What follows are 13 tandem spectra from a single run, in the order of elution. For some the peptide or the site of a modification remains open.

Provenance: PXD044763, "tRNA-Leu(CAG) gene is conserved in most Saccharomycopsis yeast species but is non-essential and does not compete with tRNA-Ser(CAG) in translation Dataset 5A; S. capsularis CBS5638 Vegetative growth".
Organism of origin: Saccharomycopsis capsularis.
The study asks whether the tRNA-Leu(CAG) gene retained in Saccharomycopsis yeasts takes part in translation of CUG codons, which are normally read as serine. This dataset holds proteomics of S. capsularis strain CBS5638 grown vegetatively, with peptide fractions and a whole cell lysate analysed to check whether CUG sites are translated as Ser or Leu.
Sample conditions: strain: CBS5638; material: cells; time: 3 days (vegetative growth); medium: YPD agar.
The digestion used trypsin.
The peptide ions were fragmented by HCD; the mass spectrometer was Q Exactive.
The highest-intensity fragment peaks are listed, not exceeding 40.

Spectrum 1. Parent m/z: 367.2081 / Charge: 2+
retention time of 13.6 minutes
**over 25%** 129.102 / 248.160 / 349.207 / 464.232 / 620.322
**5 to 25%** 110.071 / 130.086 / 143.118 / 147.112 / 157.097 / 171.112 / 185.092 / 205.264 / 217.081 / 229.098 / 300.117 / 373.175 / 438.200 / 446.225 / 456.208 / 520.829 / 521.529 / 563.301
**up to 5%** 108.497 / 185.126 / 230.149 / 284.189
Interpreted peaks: no assignments
Top hit: not identified

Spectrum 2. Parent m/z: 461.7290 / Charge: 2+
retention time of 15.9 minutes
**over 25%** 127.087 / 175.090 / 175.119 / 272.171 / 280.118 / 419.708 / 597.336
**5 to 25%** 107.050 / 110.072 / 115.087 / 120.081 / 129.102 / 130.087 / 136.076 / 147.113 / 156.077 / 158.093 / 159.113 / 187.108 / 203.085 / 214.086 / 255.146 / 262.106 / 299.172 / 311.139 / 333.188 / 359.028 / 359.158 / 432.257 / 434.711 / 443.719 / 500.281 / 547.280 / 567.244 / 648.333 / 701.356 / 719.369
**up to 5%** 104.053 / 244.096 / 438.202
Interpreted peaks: y1 +R (175.119) | y3 +TG (333.188) | y4 +V (432.257) | y5 +D (547.280) | y6 +T (648.333) | y7 +A (719.369) | b2 +AM (203.085) | y1-NH3 (158.093) | y7-H2O (701.356) | a2 (175.090) | immonium M (104.053)
Top hit: AMATDVTGR selected as M+1 (near certain)
Calculated monoisotopic mass: 920.4386 Da | Share of listed intensity explained: 25% | From protein: Metalloaminopeptidase (DASC09_004110, A0AAV5QEL0) | Order taken from the database: A1-M2, T7-G8

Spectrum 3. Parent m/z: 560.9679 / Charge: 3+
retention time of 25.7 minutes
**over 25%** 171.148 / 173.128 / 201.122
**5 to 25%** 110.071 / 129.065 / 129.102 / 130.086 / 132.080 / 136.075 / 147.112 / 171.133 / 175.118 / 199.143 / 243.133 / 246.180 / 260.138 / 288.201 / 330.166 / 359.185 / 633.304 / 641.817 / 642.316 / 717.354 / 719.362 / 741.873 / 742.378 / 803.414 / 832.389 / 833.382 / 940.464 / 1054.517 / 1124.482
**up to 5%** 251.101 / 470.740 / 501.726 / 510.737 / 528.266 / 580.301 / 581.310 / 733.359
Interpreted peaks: y1 +K (147.112) | y2 +V (246.180) | y7 (803.414) | y8 +H (940.464) | y8²⁺ (470.740) | y9 +N (1054.517) | y11²⁺ +EV (641.817) | y13²⁺ +SL (741.873) | b2 +VV (199.143) | y1-H2O (129.102) | y1-NH3 (130.086) | y11-NH3²⁺ (633.304) | y13-NH3²⁺ (733.359) | a2 (171.148) | internal SL-CO (173.128) | internal SL (201.122) | internal LE (243.133) | internal SLE (330.166) | immonium H (110.071) | y11²⁺ iso1 (642.316)
Top hit: VVSLEVNHN[+0.9840]SQNIVK (toss-up); else VVSLEVNHNSQN[+0.9840]IVK (long shot); else VVSLEVNHNSQ[+0.9840]NIVK (long shot)
The peaks do not settle the modification site.
From protein: Eukaryotic translation initiation factor 5B (DASC09_022390, A0AAV5QJK6)

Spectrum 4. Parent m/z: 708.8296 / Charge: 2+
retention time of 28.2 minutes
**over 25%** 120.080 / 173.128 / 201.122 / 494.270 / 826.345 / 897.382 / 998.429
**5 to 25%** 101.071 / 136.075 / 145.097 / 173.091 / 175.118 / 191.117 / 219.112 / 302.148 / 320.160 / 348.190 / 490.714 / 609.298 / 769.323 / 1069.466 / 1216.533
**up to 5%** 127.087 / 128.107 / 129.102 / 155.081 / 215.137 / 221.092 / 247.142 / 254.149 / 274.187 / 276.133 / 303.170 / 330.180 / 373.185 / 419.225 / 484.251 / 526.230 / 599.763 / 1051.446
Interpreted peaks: no assignments
Top hit: no peptide assigned

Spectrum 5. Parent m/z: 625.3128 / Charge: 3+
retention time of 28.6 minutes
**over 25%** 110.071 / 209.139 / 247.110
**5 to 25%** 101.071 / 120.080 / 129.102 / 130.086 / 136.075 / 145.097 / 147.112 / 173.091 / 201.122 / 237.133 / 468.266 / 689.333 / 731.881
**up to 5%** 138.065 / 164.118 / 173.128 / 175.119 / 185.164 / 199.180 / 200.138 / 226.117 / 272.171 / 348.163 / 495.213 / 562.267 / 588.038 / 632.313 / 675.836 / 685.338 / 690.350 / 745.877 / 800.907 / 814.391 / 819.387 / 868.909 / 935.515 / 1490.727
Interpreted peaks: y2 +PM (247.110) | y12²⁺ (690.350) | y14²⁺ +EE (819.387) | b2 +HV (237.133) | b4 +EE (495.213) | b11²⁺ (632.313) | b12²⁺ +N (689.333) | b13²⁺ +L (745.877) | b14²⁺ +H (814.391) | y13-H2O (1490.727) | b3-H2O (348.163) | a2 (209.139) | immonium H (110.071)
Top hit: HVEELIDRSPSNLHPM (very likely)
Calculated monoisotopic mass: 1872.9152 Da | Mass error: +0.7 ppm | Share of listed intensity explained: 65% | From protein: Citrate synthase (DASC09_048470, A0AAV5QSZ0) | Order taken from the database: H1-V2, L5-S11, P15-M16

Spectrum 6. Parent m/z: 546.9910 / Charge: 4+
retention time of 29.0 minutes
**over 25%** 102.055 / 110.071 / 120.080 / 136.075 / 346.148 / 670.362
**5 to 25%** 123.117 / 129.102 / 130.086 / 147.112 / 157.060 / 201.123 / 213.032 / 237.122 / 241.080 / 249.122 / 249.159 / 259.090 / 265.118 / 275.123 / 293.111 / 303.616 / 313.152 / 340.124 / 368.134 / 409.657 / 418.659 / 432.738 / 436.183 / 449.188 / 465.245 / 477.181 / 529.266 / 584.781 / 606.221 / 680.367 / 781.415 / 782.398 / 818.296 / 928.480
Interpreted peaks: y1 +K (147.112) | y5 (680.367) | y6 +T (781.415) | y7 +F (928.480) | y8²⁺ +E (529.266) | b3 +SDH (340.124) | b4 +H (477.181) | b5 +E (606.221) | b5²⁺ (303.616) | b6²⁺ +E (368.134) | b7²⁺ +T (418.659) | y1-H2O (129.102) | y1-NH3 (130.086) | y9-H2O²⁺ (584.781) | b7-H2O (818.296) | b7-H2O²⁺ (409.657) | a4 (449.188) | internal TY-CO (237.122) | internal EE-H2O (241.080) | internal FT (249.122) | internal EE (259.090) | internal TY (265.118) | internal HH (275.123) | internal YE (293.111) | immonium E (102.055) | immonium H (110.071) | immonium F (120.080) | immonium Y (136.075)
Top hit: SDHHEETYEEFTTRFEK (near certain)
Calculated monoisotopic mass: 2183.9396 Da | Mass error: -2.1 ppm | Share of listed intensity explained: 75% | From protein: Cytochrome c oxidase subunit 6, mitochondrial (DASC09_018970, A0AAV5QIE4) | Order taken from the database: S1-H3, Y8-E9, T13-E16

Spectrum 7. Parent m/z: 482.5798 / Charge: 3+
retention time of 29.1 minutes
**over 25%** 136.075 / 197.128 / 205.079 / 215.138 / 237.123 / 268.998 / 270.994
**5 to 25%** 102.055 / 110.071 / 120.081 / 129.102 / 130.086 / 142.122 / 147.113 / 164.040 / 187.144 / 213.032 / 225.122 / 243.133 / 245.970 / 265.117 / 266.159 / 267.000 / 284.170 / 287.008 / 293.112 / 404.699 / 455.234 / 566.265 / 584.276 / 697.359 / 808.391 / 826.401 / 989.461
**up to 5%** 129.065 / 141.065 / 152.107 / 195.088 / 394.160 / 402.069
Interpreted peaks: y1 +K (147.113) | y2 +H (284.170) | y4 +NG (455.234) | y5 +E (584.276) | y6 +I (697.359) | y7 +E (826.401) | y8 +Y (989.461) | y1-H2O (129.102) | y1-NH3 (130.086) | y2-H2O (266.159) | y5-H2O (566.265) | y7-H2O (808.391) | y7-H2O²⁺ (404.699) | immonium E (102.055) | immonium H (110.071) | immonium Y (136.075)
Top hit: DLLNYEIENGHK selected as M+1 (very likely)
Calculated monoisotopic mass: 1443.6994 Da | Share of listed intensity explained: 28% | From protein: Scp160 protein (DASC09_048650, A0AAV5QRJ1) | Order taken from the database: D1-N4, N9-G10

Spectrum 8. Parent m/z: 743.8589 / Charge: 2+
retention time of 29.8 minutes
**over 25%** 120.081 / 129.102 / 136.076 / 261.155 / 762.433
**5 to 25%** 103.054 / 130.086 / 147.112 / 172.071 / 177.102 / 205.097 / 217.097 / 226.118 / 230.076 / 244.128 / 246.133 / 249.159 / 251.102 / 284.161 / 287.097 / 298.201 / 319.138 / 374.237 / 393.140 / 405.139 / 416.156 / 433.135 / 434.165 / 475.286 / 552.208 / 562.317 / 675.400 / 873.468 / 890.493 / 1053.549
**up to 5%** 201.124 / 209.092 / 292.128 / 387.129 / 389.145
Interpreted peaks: y1 +K (147.112) | y2 +N (261.155) | y3 +I (374.237) | y7 (762.433) | y8 +Q (890.493) | y9 +Y (1053.549) | b2 +FG (205.097) | b3 +N (319.138) | b4 +D (434.165) | y1-H2O (129.102) | y1-NH3 (130.086) | y2-NH3 (244.128) | b4-H2O (416.156) | a2 (177.102) | internal GN (172.071) | internal ND (230.076) | internal GND (287.097) | internal YQ (292.128) | internal NDY (393.140) | immonium F (120.081) | immonium Y (136.076)
Top hit: FGNDYQVMSAINK (very likely)
Calculated monoisotopic mass: 1485.6922 Da | Mass error: +7.4 ppm | Share of listed intensity explained: 70% | From protein: Sap190 protein (DASC09_005860, A0AAV5QEV3) | Order taken from the database: F1-G2, V7-A10

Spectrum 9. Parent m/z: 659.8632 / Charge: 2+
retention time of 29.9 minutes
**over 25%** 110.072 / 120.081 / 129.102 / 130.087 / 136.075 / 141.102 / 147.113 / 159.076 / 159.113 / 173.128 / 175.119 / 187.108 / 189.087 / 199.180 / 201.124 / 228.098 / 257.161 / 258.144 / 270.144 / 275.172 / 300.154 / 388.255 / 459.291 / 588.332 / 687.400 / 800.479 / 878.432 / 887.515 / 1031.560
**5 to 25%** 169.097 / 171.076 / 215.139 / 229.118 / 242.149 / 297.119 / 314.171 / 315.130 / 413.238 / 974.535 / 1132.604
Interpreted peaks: y1 +K (147.113) | y2 +Q (275.172) | y3 +I (388.255) | y4 +A (459.291) | y8 (887.515) | y9 +S (974.535) | y10 +G (1031.560) | y11 +T (1132.604) | b2 +VS (187.108) | y1-H2O (129.102) | y1-NH3 (130.087) | y2-H2O (257.161) | y2-NH3 (258.144) | b2-H2O (169.097) | b3-H2O (270.144) | a2 (159.113)
Top hit: VSTGSAITE[+14.0157]AIQK (toss-up)

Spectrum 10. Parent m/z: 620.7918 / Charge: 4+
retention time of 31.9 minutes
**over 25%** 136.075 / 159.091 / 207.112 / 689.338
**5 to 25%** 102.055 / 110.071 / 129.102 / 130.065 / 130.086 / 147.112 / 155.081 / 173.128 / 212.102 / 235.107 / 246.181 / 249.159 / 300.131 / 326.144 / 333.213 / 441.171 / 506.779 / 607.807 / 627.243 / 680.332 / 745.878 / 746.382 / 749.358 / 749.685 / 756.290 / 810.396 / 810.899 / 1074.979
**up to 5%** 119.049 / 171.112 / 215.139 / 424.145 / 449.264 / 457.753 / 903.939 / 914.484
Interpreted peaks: y1 +K (147.112) | y2 +V (246.181) | y3 +S (333.213) | y8²⁺ (449.264) | b2 +AY (235.107) | y1-H2O (129.102) | y1-NH3 (130.086) | a2 (207.112) | internal PG (155.081) | internal IG (171.112) | internal PGG (212.102) | internal TI (215.139) | immonium E (102.055) | immonium H (110.071) | immonium Y (136.075) | immonium W (159.091)
Top hit: AYPGGN[+0.9840]DWEIFSDERTIGHSVK selected as M+1 (toss-up); else AYPGGNDWEIFSDERTIGHSVK selected as M+2 (long shot)
Deamidation and a 13C precursor both add about 1 Da.

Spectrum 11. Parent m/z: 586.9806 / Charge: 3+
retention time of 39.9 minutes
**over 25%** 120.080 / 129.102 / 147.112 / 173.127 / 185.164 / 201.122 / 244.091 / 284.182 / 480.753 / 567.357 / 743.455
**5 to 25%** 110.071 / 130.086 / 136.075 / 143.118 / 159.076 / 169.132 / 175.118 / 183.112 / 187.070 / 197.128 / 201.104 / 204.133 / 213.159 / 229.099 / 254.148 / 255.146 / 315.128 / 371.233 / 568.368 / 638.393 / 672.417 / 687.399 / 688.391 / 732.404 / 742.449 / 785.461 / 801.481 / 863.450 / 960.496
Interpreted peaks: y1 +R (175.118) | y3 +VP (371.233) | y5 +PV (567.357) | y5²⁺ (284.182) | y6 +A (638.393) | y7 +F (785.461) | b2 +SL (201.122) | y2-NH3 (255.146) | b2-H2O (183.112) | a2 (173.127) | internal EG-CO (159.076) | internal PV-CO (169.132) | internal EG (187.070) | internal PV (197.128) | immonium F (120.080)
Top hit: SLGVAM[+15.9949]EGNVFAPVVPR (very likely)
Calculated monoisotopic mass: 1757.9134 Da | Mass error: +3.7 ppm | Share of listed intensity explained: 48% | From protein: non-chaperonin molecular chaperone ATPase (DASC09_016830, A0AAV5QHV0) | Order taken from the database: S1-L2, G3-V10, P13-V14, V15-P16

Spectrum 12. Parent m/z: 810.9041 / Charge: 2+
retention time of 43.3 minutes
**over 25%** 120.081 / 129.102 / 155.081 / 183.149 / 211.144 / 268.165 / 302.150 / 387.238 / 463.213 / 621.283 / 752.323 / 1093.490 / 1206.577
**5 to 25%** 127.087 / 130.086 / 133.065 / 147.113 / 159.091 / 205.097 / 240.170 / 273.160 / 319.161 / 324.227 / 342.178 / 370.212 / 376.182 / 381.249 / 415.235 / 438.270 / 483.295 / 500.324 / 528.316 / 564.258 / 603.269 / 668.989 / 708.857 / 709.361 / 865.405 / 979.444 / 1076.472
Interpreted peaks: y1 +K (147.113) | y3 +GD (319.161) | y4 +G (376.182) | b2 +FG (205.097) | b3 +P (302.150) | b4 +L (415.235) | b5 +L (528.316) | y1-H2O (129.102) | y1-NH3 (130.086) | a4 (387.238) | a5 (500.324) | immonium F (120.081)
Top hit: FGPLLNNLMGGAGGGDK selected as M+3 (long shot); else FGPLLN[+0.9840]NLMGGAGGGDK selected as M+2 (long shot); else FGPLLNN[+0.9840]LMGGAGGGDK selected as M+2 (long shot)
Deamidation and a 13C precursor both add about 1 Da.
From protein: Guanine nucleotide exchange factor (DASC09_038700, A0AAV5QQH0)

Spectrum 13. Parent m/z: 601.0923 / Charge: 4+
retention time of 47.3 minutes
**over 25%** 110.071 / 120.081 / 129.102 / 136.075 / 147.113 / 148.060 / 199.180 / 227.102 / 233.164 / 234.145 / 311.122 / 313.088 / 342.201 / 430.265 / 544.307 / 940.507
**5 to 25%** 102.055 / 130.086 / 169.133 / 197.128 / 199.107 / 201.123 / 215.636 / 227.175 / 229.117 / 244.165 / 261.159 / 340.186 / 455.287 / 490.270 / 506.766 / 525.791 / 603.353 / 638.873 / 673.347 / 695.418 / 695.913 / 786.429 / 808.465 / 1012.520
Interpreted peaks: no assignments
Top hit: no reliable match